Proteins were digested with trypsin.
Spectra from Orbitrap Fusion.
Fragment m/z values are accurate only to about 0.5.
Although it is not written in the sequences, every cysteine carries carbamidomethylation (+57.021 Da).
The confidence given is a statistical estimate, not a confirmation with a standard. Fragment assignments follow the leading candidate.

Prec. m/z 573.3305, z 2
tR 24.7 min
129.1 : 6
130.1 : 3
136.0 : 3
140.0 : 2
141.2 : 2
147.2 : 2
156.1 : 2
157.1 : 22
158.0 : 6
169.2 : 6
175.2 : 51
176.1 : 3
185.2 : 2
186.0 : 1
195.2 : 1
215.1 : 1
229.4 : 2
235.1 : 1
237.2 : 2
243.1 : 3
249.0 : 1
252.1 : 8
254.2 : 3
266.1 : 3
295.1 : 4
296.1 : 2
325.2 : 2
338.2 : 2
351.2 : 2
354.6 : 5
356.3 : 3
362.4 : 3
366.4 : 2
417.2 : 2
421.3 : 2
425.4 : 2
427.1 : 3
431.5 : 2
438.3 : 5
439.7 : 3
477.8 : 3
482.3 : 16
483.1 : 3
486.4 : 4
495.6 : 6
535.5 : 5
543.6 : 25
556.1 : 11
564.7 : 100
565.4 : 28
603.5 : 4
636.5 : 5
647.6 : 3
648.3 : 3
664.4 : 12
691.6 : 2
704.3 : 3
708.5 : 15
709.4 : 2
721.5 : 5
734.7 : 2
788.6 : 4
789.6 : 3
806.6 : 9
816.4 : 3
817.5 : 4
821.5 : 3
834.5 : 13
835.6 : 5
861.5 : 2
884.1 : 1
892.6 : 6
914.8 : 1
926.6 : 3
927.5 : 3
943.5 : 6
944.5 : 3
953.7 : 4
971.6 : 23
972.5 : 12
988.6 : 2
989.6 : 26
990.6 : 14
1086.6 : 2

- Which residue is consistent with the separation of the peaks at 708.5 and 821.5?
  A difference of 113.0 is observed; it matches leucine or isoleucine (L/I), residue mass 113.1.

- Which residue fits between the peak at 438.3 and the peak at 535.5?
  They sit 97.2 apart, and that matches proline (P) (residue mass 97.1).

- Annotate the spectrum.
  129.1 a1
157.1 y1-H2O
175.2 y1
237.2 b2-NH3
254.2 b2
325.2 b3
421.3 b4-NH3
425.4 y3
438.3 b4
482.3 y4
535.5 b5
564.7 prec-H2O++
636.5 a6
664.4 b6
708.5 y6
709.4 y6 isotope
721.5 b7
806.6 a8
817.5 b8-NH3
821.5 y7
834.5 b8
835.6 b8 isotope
892.6 y8
953.7 b9-H2O
971.6 b9
989.6 y9
990.6 y9 isotope

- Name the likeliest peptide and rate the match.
  RPALPEGIHR (confidence 99%)

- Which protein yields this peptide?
  Holo-[acyl-carrier-protein] synthase (acpS, A0R1H6), residues 72 to 81.

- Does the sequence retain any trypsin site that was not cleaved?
  No site was missed.